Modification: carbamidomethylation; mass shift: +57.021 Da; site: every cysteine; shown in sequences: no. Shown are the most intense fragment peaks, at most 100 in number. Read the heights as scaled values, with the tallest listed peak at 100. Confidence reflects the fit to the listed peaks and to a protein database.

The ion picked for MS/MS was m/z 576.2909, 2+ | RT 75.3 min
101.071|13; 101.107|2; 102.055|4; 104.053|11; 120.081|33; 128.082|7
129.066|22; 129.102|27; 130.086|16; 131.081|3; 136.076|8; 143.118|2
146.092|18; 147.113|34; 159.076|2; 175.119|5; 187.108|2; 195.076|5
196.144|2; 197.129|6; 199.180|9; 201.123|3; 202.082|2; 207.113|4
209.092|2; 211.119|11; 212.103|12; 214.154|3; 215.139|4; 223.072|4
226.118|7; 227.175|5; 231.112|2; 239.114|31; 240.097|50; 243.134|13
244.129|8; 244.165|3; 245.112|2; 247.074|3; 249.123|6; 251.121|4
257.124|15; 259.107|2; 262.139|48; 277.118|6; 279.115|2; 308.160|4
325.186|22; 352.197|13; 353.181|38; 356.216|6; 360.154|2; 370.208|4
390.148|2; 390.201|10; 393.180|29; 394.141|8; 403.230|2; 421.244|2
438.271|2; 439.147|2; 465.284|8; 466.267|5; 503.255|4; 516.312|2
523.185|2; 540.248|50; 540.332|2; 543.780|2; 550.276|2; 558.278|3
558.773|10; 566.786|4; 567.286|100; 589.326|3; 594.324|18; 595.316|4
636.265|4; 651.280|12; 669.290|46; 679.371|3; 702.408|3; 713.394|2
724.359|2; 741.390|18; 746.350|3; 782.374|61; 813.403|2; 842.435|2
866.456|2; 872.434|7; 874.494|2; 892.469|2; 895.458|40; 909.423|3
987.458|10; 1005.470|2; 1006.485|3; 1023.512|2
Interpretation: QQILEFMDK (0.99)
PTMs: none | Error: -1.7 ppm | Bond coverage: 8 of 8 | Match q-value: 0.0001 | Measured neutral mass: 1150.567 Da
Annotated peaks: 147.113 is y1; 262.139 is y2; 393.180 is y3; 540.248 is y4; 669.290 is y5; 782.374 is y6; 895.458 is y7; 1023.512 is y8; 257.124 is b2; 370.208 is b3; 1005.470 is b8; 129.102 is y1-18; 130.086 is y1-17; 244.129 is y2-18; 245.112 is y2-17; 651.280 is y5-18; 1006.485 is y8-17; 503.255 is y8-18^2; 239.114 is b2-18; 240.097 is b2-17; 352.197 is b3-18; 353.181 is b3-17; 465.284 is b4-18; 466.267 is b4-17; 594.324 is b5-18; 741.390 is b6-18; 872.434 is b7-18; 987.458 is b8-18; 101.071 is a1; 567.286 is parent-18^2; 199.180 is internal IL-28; 215.139 is internal LE-28; 227.175 is internal IL; 243.134 is internal LE; 247.074 is internal MD; 249.123 is internal EF-28; 251.121 is internal FM-28; 259.107 is internal EF-18; 277.118 is internal EF; 279.115 is internal FM; 356.216 is internal ILE; 390.201 is internal LEF; 394.141 is internal FMD; 523.185 is internal EFMD; 101.107 is K immonium; 102.055 is E immonium; 104.053 is M immonium; 120.081 is F immonium

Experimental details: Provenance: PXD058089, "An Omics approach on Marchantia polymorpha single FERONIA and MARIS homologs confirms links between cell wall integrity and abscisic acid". The biological material was derived from Marchantia polymorpha. Experimental condition: run type: fraction series; material: thallus with rhizoids; pooled conditions: Tak-1, Tak-2, Mpfer-1, Mpmri-1; extract: strong cation exchange fractionation; fraction: SCX fraction 7. The sample was digested using trypsin. The mass spectrometer used was Q Exactive Plus, with HCD as the fragmentation method.